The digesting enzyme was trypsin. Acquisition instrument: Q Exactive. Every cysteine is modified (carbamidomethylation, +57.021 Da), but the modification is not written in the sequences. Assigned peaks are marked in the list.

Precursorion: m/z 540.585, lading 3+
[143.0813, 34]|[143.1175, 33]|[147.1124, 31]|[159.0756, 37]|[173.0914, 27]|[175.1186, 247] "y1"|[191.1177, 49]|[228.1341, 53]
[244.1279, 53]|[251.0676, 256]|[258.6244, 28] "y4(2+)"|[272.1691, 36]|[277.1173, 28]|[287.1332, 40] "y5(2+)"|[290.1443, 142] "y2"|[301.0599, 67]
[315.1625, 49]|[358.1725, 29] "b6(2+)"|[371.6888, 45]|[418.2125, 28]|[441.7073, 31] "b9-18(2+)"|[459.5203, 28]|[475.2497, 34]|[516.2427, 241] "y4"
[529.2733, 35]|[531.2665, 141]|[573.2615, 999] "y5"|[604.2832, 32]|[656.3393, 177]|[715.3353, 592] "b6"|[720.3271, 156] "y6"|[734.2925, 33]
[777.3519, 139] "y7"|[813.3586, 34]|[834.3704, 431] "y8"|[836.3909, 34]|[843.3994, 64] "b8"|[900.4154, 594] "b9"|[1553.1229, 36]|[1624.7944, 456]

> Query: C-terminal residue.
Arginine, written R.

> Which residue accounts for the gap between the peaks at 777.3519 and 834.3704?
Taking the difference yields 57.0185, in agreement with glycine (G), residue mass 57.0215.

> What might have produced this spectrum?
LRDSQDAGGFGPEDR (near certain)